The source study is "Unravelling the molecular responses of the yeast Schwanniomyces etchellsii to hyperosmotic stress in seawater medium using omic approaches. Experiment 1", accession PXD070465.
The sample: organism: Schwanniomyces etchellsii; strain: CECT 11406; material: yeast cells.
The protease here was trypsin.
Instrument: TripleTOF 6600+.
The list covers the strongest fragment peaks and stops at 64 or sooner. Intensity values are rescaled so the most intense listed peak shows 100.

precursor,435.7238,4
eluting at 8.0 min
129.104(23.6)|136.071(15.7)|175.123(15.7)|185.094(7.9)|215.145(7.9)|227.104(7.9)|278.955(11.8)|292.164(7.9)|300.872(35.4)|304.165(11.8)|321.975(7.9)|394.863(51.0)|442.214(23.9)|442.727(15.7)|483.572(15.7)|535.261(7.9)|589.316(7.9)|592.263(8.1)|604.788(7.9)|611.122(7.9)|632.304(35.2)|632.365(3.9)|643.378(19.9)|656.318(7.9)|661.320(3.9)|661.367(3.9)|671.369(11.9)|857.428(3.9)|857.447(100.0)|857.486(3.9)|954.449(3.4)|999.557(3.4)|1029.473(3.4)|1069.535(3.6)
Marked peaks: 857.447 (y7+), 632.304 (y5+), 442.214 (b7++), 483.572 (y12+++), 304.165 (y2+), 292.164 (b2+), 535.261 (y9++), 1069.535 (y9+), 954.449 (y8-H2O+)
Sequence: YKLEHPDPKDNVER [good, 90%]
PTMs: none
Chemical formula: C76H118N22O25
Error: +1.3 ppm
Explained intensity: 41%
Backbone bonds with an ion: 5 of 13
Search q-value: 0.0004
Precursor neutral mass: 1738.866 Da
Residues the ladder does not order: Y1-K2, L3-H5, P6-D7, P8-K9, D10-V12, E13-R14